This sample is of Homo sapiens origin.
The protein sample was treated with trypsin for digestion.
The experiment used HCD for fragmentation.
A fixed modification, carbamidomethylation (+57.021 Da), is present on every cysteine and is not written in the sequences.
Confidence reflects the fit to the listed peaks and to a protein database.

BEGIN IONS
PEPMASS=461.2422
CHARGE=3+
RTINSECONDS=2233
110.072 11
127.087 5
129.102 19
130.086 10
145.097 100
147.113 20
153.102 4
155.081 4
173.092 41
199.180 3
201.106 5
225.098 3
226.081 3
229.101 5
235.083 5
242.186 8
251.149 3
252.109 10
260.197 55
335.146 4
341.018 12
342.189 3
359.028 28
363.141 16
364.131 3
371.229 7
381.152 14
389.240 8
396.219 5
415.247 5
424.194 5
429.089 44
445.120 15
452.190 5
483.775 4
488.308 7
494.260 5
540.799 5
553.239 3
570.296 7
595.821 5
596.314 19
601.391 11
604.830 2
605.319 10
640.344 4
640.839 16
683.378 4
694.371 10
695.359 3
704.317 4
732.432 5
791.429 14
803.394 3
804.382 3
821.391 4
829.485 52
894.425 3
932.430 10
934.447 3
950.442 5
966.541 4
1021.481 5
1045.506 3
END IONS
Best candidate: TAQ[Deamidated]NHPMLVELK - 90%; TAQN[Deamidated]HPMLVELK - 10%
Modified residues: deamidation on Q3; Matched intensity: 66%; Bonds covered: 11 of 11; Protein: U6 snRNA-associated Sm-like protein LSm4 (LSM4, Q9Y4Z0); Protein positions: 9-20; Organism: Homo sapiens; Order not fixed by the main ion series: none
What each peak is under the best match: 147.113 y1, 260.197 y2, 389.240 y3, 488.308 y4, 601.391 y5, 732.432 y6, 829.485 y7, 415.247 y7 2+, 966.541 y8, 483.775 y8 2+, 540.799 y9 2+, 605.319 y10 2+, 640.839 y11 2+, 173.092 b2, 553.239 b5, 129.102 y1-H2O, 130.086 y1-NH3, 242.186 y2-H2O, 371.229 y3-H2O, 596.314 y10-H2O 2+, 155.081 b2-H2O, 145.097 a2, 201.106 int. PM-CO, 229.101 int. PM, 252.109 int. NH, 381.152 int. Q[Deamidated]NH, 452.190 int. AQ[Deamidated]NH, 570.296 int. PMLVE, 683.378 int. PMLVEL, 110.072 immonium H